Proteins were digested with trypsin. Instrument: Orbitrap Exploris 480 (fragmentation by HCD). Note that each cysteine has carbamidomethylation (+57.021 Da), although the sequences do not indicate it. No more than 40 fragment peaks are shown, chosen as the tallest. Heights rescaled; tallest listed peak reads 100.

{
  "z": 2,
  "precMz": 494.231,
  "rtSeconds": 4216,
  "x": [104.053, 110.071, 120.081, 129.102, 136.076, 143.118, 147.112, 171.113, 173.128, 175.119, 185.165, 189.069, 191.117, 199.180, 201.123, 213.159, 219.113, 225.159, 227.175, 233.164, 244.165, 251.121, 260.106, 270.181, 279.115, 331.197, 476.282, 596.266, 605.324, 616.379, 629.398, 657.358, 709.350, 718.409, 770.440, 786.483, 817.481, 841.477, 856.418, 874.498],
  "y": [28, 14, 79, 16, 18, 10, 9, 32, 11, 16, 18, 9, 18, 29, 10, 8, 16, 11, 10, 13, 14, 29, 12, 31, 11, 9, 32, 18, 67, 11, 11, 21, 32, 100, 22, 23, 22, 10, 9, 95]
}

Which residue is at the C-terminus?
The residue is arginine (R).

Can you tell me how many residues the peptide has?
Length: 7 residues.

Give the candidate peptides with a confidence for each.
1. MFLYEER (secure, 98%)

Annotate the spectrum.
104.053 immonium M, 120.081 immonium F, 136.076 immonium Y, 175.119 y1, 251.121 a2, 279.115 b2, 596.266 y4, 709.350 y5, 856.418 y6

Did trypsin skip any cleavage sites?
No missed cleavages.

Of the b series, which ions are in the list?
b2.

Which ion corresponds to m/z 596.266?
What appears at m/z 596.266 is y4, namely the last 4 residues (YEER), charge 1+.